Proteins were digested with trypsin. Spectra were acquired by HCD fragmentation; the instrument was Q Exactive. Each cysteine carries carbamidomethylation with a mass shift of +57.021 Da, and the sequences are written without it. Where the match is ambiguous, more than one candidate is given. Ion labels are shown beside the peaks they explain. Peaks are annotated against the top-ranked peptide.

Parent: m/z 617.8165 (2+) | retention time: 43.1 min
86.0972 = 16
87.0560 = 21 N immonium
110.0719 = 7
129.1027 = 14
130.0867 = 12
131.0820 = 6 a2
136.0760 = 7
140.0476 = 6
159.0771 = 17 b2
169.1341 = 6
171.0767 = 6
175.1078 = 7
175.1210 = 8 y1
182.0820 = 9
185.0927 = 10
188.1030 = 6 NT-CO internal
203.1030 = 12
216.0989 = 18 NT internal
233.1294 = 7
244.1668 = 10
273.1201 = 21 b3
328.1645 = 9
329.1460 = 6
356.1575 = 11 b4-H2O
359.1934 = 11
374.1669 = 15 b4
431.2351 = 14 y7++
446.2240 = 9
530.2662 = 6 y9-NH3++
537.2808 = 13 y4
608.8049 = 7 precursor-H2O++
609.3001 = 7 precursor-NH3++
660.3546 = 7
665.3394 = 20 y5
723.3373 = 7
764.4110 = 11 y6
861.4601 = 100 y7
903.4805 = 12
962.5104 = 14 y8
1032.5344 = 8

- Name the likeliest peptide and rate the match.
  {"TGNTPVQNTFR": 0.99}